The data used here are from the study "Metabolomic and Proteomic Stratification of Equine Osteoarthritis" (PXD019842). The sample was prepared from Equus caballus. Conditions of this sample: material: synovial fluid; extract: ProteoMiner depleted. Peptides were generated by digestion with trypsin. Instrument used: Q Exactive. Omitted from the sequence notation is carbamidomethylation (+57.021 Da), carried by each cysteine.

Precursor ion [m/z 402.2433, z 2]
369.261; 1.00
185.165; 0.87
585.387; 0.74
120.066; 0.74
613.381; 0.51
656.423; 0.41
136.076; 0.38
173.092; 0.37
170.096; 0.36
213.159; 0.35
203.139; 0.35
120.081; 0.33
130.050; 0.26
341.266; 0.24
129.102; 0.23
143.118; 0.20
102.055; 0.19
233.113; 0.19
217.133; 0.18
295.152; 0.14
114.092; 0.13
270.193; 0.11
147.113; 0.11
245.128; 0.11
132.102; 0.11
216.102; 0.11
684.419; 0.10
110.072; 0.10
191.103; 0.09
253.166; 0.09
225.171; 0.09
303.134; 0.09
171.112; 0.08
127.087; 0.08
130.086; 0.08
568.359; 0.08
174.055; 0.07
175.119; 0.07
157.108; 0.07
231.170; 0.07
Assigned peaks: 120.07 (y1) | 191.10 (y2) | 270.19 (b2) | 369.26 (b3) | 613.38 (b5) | 684.42 (b6) | 102.06 (y1-H2O) | 173.09 (y2-H2O) | 253.17 (b2-NH3) | 341.27 (a3) | 585.39 (a5) | 656.42 (a6) | 120.08 (immonium F)
Possible identities:
1. RLVPFAT: 90%
Modified residues: none
Theoretical neutral mass: 802.4701 Da
Precursor mass error: +2.4 ppm
Intensity explained: 50%
Bonds covered: 4 of 6
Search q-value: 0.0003
Specificity: one end was not made by the enzyme
Stretches of unproven order: R1-L2, P4-F5